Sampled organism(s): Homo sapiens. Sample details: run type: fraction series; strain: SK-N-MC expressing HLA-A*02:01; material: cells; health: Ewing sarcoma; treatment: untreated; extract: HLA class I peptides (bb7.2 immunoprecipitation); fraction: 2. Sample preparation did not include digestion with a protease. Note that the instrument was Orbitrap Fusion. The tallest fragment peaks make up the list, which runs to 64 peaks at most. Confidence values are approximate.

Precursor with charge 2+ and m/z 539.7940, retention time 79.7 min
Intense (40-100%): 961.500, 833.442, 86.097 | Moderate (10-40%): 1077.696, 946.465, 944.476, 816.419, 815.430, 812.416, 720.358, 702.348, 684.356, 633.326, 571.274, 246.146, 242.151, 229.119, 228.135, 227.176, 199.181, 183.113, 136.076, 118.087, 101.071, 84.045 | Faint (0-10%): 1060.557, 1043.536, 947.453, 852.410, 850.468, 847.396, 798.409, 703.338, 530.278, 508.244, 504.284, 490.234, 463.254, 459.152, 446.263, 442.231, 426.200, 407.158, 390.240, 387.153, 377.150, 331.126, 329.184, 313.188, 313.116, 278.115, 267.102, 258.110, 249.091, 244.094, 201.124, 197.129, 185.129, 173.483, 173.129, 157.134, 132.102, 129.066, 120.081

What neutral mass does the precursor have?
1077.573 Da; that is (m/z − 1.00728) times 2.

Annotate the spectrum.
118.09: y(1)+
246.15: y(2)+
446.26: y(4)+
852.41: y(7)+
227.18: b(2)+
390.24: b(3)+
504.28: b(4)+
633.33: b(5)+
720.36: b(6)+
833.44: b(7)+
961.50: b(8)+
228.14: y(2)-H2O+
229.12: y(2)-NH3+
702.35: b(6)-H2O+
703.34: b(6)-NH3+
815.43: b(7)-H2O+
816.42: b(7)-NH3+
944.48: b(8)-NH3+
199.18: a(2)+
173.13: int(SL-CO)
183.11: int(SL-H2O)
201.12: int(SL)
242.15: int(LQ)
244.09: int(NE)
278.12: int(YN)
313.12: int(NES-H2O)
329.18: int(SLQ)
331.13: int(NES)
407.16: int(YNE)
84.05: Imm-E-H2O
86.10: Imm-L/I
101.07: Imm-Q
136.08: Imm-Y

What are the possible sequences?
LLYNESLQV
Estimated probability: 98%

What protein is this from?
E3 ubiquitin-protein ligase BRE1B (RNF40, O75150), residues 397 to 405.

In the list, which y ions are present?
y1, y2, y4 and y7.

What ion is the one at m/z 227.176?
m/z 227.176, ion b(2)+, the first 2 residues (LL), charge 1+.